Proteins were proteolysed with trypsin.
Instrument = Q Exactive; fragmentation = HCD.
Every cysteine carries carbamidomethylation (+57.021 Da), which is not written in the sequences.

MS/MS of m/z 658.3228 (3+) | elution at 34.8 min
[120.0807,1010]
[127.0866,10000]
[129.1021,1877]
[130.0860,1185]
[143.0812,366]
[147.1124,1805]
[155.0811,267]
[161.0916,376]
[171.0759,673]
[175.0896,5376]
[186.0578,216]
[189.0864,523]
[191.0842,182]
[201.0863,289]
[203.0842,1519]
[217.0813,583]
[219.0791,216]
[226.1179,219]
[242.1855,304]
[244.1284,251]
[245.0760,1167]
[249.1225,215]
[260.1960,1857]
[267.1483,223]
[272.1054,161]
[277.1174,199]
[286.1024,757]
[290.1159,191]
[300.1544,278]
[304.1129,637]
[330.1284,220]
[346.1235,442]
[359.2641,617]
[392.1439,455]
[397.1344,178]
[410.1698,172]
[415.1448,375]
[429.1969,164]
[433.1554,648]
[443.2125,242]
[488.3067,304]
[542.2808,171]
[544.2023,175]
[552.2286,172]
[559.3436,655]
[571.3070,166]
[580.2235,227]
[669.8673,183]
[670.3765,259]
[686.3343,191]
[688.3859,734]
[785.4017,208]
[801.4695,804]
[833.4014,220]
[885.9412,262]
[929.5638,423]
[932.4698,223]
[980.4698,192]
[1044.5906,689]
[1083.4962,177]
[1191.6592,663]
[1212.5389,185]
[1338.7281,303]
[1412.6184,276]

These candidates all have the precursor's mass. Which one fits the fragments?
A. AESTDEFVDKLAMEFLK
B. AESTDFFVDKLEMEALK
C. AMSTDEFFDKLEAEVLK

The answer is C, AMSTDEFFDKLEAEVLK.

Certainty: 99%
Peak assignments:
- 120.0807: imm F
- 129.1021: y1-H2O+
- 130.0860: y1-NH3+
- 147.1124: y1+
- 161.0916: internal ST-CO
- 171.0759: internal ST-H2O
- 175.0896: a2+
- 189.0864: internal ST
- 191.0842: internal MS-CO
- 201.0863: internal EA
- 203.0842: b2+
- 217.0813: internal TD
- 219.0791: internal MS
- 242.1855: y2-H2O+
- 244.1284: internal DK
- 245.0760: internal DE
- 249.1225: internal EF-CO
- 260.1960: y2+
- 272.1054: b3-H2O+
- 277.1174: internal EF
- 286.1024: internal STD-H2O
- 290.1159: b3+
- 300.1544: internal AEV
- 304.1129: internal STD
- 330.1284: internal EAE
- 346.1235: internal TDE
- 359.2641: y3+
- 392.1439: internal DEF
- 410.1698: internal FFD
- 429.1969: internal EAEV
- 433.1554: internal STDE
- 443.2125: internal LEAE
- 488.3067: y4+
- 559.3436: y5+
- 669.8673: y11++
- 670.3765: y6-H2O+
- 688.3859: y6+
- 801.4695: y7+
- 885.9412: y15++
- 929.5638: y8+
- 1044.5906: y9+
- 1191.6592: y10+
- 1338.7281: y11+